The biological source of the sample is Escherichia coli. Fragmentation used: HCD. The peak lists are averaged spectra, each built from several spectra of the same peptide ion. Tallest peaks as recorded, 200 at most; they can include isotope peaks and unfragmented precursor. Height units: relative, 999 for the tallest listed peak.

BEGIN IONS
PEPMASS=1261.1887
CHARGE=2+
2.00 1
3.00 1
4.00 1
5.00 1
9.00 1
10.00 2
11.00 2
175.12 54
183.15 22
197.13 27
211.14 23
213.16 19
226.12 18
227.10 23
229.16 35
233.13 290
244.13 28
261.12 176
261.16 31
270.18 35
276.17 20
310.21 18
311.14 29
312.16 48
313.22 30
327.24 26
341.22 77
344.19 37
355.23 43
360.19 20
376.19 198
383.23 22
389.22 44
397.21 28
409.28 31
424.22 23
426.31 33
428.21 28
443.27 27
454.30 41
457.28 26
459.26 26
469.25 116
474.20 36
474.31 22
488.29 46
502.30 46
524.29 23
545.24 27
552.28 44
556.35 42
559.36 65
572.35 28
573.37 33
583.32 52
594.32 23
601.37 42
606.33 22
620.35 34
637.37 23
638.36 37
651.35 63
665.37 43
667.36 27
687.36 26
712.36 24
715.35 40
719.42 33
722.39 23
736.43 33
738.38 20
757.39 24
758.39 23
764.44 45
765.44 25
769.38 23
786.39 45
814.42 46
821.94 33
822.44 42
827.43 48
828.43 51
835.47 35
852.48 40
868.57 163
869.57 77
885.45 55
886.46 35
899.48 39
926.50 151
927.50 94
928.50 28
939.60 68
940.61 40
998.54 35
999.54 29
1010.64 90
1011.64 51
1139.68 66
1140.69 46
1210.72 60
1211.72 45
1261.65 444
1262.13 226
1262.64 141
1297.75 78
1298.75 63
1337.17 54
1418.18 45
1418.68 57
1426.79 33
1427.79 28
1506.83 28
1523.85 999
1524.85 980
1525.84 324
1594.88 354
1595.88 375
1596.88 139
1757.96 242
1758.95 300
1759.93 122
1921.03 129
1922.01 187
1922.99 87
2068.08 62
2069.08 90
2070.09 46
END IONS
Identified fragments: 175.12 (y_1 +R), 276.17 (y_2 +T), 559.36 (y_5 +AVL), 868.57 (y_8 +PLV), 939.60 (y_9 +A), 1010.64 (y_10 +A), 1139.68 (y_11 +E), 1210.72 (y_12 +A), 1297.75 (y_13 +S), 1426.79 (y_14 +E), 1523.85 (y_15 +P), 1594.88 (y_16 +A), 1757.96 (y_17 +Y), 1921.03 (y_18 +Y), 2068.08 (y_19 +F), 213.16 (b_2 +VL), 270.18 (b_3 +G), 341.22 (b_4 +A), 454.30 (b_5 +L), 601.37 (b_6 +F), 764.44 (b_7 +Y), 998.54 (b_9 +YA), 1506.83 (y_15-NH3), 313.22 (a_4), 426.31 (a_5), 573.37 (a_6), 736.43 (a_7), 183.15 (internal PL-CO), 211.14 (internal PL), 227.10 (internal PE), 261.16 (internal LF), 310.21 (internal PLV), 311.14 (internal FY), 355.23 (internal LGAL), 389.22 (internal GALF), 424.22 (internal LFY), 474.20 (internal FYY), 545.24 (internal FYYA), 765.44 (b_7 M+1), 869.57 (y_8 M+1), 940.61 (y_9 M+1), 999.54 (b_9 M+1), 1011.64 (y_10 M+1), 1140.69 (y_11 M+1), 1211.72 (y_12 M+1), 1298.75 (y_13 M+1), 1427.79 (y_14 M+1), 1524.85 (y_15 M+1), 1525.84 (y_15 M+2), 1595.88 (y_16 M+1), 1596.88 (y_16 M+2), 1758.95 (y_17 M+1), 1759.93 (y_17 M+2), 1922.01 (y_18 M+1), 1922.99 (y_18 M+2), 2069.08 (y_19 M+1), 2070.09 (y_19 M+2)
Candidate: VLGALFYYAPESAEAAPLVAVLTR (99%)
Mods: none
Calculated mass: 2520.3628 Da
Backbone bonds with an ion: 18 of 23
Order taken from the database: V1-L2, P17-V19, A20-L22